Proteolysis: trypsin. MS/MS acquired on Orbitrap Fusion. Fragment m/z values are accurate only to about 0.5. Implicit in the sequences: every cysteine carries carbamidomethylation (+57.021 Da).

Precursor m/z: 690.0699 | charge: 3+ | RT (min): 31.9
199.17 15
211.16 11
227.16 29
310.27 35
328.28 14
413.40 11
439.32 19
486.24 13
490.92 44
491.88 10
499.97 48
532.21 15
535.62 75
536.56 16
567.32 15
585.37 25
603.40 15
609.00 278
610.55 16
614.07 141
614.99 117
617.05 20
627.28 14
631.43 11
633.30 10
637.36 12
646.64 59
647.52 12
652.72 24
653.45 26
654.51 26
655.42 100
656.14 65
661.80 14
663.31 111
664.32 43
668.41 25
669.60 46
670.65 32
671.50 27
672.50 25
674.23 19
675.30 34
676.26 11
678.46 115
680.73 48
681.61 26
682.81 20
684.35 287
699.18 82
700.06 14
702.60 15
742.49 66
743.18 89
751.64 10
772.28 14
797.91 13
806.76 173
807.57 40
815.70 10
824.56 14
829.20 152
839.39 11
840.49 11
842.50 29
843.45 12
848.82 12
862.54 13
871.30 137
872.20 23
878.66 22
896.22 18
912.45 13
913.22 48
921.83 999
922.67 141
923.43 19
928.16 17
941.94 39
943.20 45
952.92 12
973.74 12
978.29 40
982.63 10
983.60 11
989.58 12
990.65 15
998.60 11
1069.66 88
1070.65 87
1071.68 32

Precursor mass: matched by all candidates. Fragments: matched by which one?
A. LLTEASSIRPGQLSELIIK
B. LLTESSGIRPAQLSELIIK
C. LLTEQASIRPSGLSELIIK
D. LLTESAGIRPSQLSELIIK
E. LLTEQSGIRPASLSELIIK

Answer: E

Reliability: 99%
Fragment annotation: y11^2+ = 614.07; y13^2+ = 699.18; y14^2+ = 742.49; y15^2+ = 806.76; y16^2+ = 871.30; y17^2+ = 921.83; y18^2+ = 978.29; b2 = 227.16; b5 = 585.37; b8 = 842.50; b9^2+ = 499.97; b3-18 = 310.27; b6-17 = 655.42; b8 iso1 = 843.45